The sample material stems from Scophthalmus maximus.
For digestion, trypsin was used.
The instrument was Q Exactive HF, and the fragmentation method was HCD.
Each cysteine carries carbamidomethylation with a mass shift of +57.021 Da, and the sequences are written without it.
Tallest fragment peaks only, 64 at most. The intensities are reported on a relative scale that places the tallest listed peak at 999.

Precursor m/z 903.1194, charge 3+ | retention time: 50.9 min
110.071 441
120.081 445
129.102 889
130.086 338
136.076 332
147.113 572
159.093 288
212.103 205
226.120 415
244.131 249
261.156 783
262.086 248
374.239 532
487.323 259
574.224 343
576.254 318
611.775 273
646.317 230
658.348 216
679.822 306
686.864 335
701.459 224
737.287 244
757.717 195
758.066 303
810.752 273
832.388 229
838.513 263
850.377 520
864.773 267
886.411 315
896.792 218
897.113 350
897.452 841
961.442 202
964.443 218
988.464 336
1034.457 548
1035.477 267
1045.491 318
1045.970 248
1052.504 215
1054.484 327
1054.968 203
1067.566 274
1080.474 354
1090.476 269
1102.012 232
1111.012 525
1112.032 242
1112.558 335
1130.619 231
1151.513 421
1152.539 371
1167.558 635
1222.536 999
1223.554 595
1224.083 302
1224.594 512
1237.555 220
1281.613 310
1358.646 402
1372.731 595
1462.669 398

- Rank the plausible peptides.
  {"DYGTHYITEAALGGQYEHTIILNK": "very strong"}

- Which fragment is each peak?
  b11	1222.536
y1-H2O	129.102
precursor-NH3+++	897.452
y2	261.156
b21++	1167.558
y12	1372.731
y1	147.113
y3	374.239
b20++	1111.012
b7	850.377
b22++ isotope	1224.594
immonium H	110.071
b10	1151.513
b9	1080.474
precursor-H2O+++	897.113
b5	574.224
y1-NH3	130.086
y12++	686.864
immonium Y	136.076
b19++	1054.484
b10++	576.254
b22++	1224.083
y19++	1067.566
b11++	611.775
y23+++	864.773
y7	838.513
y4	487.323
y2-NH3	244.131
b19-NH3++	1045.970
b6	737.287
b20-H2O++	1102.012
y9	1130.619
y6	701.459
y11++	658.348